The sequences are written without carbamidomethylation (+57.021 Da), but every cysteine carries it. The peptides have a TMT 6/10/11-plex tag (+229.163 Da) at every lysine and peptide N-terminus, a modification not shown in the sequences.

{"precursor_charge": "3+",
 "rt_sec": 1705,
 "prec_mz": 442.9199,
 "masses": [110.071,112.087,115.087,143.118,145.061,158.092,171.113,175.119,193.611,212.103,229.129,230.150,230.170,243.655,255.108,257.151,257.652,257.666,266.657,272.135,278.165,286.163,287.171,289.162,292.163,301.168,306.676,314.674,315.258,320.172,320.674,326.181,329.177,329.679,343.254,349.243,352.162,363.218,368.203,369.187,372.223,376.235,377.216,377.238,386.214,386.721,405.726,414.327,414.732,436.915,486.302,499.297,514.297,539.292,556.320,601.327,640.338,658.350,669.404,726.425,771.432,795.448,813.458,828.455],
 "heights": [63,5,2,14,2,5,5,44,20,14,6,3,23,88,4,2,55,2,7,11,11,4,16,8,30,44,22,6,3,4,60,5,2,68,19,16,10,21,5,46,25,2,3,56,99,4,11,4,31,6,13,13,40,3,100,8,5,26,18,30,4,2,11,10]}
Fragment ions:
y1 +R	175.119
y4 +TLP	486.302
y4(2+)	243.655
y5(2+) +S	287.171
y7 +TP	771.432
y8 +G	828.455
y8(2+)	414.732
y1-NH3	158.092
y5-H2O(2+)	278.165
y7-H2O(2+)	377.216
y8-H2O(2+)	405.726
p-H2O(3+)	436.915
immonium R-NH3	112.087
tag ion	230.170
Assignment: ATPGTPSTLPR
Conf.: 0.60
Other candidates: none close
Measured neutral mass: 1325.738 Da

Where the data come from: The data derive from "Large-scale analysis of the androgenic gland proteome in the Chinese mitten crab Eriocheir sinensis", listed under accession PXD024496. The sample was prepared from Eriocheir sinensis. Experimental condition: material: androgenic gland. Enzyme used for proteolysis: trypsin. Instrument used: Q Exactive HF. Fragmentation used: HCD.